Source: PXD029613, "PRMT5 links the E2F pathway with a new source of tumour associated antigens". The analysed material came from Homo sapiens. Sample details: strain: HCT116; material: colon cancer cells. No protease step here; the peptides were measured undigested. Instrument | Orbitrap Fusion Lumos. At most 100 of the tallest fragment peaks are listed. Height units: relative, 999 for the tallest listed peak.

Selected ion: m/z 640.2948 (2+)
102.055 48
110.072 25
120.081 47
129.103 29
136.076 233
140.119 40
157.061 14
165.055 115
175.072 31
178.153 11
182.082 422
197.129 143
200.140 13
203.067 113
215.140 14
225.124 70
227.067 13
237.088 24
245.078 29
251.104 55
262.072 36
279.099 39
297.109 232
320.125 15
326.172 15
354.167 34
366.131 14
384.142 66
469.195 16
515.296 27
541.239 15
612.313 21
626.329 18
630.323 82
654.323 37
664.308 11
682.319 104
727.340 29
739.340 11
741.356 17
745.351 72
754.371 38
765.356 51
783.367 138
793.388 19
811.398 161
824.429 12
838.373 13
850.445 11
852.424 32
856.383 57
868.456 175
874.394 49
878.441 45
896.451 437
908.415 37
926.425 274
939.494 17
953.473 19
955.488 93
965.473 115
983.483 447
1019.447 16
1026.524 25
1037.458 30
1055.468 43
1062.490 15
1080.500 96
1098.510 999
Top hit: [Gln->pyro-Glu]-QLEDGRTLSDY, probability 99%
Mods: cyclisation to pyroglutamate on the N-terminus; Chemical formula: C54H82N14O22; Precursor error: +1.7 ppm; Matched intensity: 83%; Bond coverage: 9 of 10; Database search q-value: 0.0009
Interpreted peaks: 1098.510 [b10], 983.483 [b9], 896.451 [b8], 182.082 [y1], 926.425 [y8], 136.076 [Imm-Y], 297.109 [y2], 868.456 [a8], 811.398 [y7], 197.129 [a2], 783.367 [b7], 965.473 [b9-H2O], 203.067 [internal SD], 682.319 [b6], 1080.500 [b10-H2O], 955.488 [a9], 225.124 [b2], 384.142 [y3], 765.356 [b7-H2O], 102.055 [Imm-E], 878.441 [b8-H2O], 1055.468 [y9], 279.099 [y2-H2O], 754.371 [y6], 908.415 [y8-H2O], 654.323 [a6], 354.167 [b3], 175.072 [internal SD-CO], 1037.458 [y9-H2O], 245.078 [internal ED], 793.388 [y7-H2O], 469.195 [b4], 326.172 [a3], 366.131 [y3-H2O], 215.140 [internal TL], 227.067 [internal ED-H2O], 664.308 [b6-H2O]